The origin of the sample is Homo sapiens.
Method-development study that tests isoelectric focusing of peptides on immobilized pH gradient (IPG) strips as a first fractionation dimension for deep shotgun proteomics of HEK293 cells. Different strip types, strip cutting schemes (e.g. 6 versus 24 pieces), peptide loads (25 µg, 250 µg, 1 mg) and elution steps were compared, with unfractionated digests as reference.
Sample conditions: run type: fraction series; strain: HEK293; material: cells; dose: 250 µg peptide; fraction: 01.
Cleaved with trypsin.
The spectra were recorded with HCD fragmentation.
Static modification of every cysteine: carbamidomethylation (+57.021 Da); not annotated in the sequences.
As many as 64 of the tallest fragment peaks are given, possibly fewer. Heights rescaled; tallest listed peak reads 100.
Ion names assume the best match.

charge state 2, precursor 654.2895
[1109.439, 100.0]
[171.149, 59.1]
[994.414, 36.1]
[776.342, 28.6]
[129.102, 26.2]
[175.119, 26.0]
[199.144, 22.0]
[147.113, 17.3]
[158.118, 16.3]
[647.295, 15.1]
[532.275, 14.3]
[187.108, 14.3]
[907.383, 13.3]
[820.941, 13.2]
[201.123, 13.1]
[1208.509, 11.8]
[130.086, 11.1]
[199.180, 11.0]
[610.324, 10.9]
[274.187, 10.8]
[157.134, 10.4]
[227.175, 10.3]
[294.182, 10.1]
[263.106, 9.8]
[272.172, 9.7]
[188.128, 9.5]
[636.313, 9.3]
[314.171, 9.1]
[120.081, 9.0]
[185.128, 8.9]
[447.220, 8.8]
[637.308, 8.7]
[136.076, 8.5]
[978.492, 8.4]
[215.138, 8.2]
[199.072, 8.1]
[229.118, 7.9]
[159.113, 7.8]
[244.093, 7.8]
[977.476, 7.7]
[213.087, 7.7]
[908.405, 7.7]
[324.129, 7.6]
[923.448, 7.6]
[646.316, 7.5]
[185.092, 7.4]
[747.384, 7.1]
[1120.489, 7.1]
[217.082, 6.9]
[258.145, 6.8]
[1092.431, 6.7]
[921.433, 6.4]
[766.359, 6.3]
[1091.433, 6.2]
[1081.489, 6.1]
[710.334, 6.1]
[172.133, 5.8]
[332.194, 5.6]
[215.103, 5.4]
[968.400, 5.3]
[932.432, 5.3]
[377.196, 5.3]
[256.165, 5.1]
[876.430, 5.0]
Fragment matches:
m/z 175.119: y1 +R
m/z 532.275: y4 +EVQ(deam)
m/z 647.295: y5 +D
m/z 776.342: y6 +E
m/z 907.383: y7 +M
m/z 994.414: y8 +S
m/z 1109.439: y9 +D
m/z 1208.509: y10 +V
m/z 199.144: b2 +VV
m/z 314.171: b3 +D
m/z 1091.433: y9-H2O
m/z 171.149: a2
m/z 187.108: int VD-CO
m/z 201.123: int EV-CO
m/z 215.103: int VD
m/z 229.118: int EV
m/z 1092.431: y9-H2O isotope
Top candidate: VVDSMEDEVQ(deam)R
Posterior probability: 0.99
PTMs: deamidation on Q10; Formula: C52H86N14O23S; Calculated mass: 1306.5711 Da; Matched intensity: 48%